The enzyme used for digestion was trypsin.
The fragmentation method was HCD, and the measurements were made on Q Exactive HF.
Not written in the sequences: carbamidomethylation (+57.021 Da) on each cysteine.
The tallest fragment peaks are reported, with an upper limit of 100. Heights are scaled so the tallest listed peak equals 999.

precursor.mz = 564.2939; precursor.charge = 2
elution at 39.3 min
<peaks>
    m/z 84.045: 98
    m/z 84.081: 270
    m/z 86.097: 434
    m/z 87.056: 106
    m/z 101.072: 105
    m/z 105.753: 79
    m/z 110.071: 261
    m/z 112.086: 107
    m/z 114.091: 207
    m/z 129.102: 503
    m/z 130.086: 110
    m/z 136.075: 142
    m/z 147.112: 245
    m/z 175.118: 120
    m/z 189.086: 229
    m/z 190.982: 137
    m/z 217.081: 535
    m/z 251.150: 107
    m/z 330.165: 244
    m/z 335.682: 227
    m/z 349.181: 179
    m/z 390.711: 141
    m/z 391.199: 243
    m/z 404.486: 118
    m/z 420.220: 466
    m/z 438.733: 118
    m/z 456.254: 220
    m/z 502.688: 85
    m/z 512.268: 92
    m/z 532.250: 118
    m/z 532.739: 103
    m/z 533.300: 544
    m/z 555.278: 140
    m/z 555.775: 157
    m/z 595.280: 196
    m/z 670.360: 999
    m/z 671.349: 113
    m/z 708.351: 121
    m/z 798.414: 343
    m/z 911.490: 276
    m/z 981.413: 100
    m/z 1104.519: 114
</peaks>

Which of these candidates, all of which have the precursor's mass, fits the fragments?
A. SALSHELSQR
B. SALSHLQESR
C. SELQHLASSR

C: SELQHLASSR. A count of matched b and y ions gives 1 for A, 2 for B and 12 for C.

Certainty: firm, 99%
What each peak is: 84.045: imm. E-H2O, 86.097: imm. L/I, 101.072: imm. Q, 110.071: imm. H, 112.086: imm. R-NH3, 175.118: y1, 189.086: a2, 217.081: b2, 251.150: int HL, 330.165: b3, 335.682: y6^2, 349.181: y3, 390.711: y7-H2O^2, 391.199: y7-NH3^2, 420.220: y4, 456.254: y8^2, 512.268: y9-NH3^2, 533.300: y5, 555.278: p-H2O^2, 555.775: p-NH3^2, 595.280: b5, 670.360: y6, 798.414: y7, 911.490: y8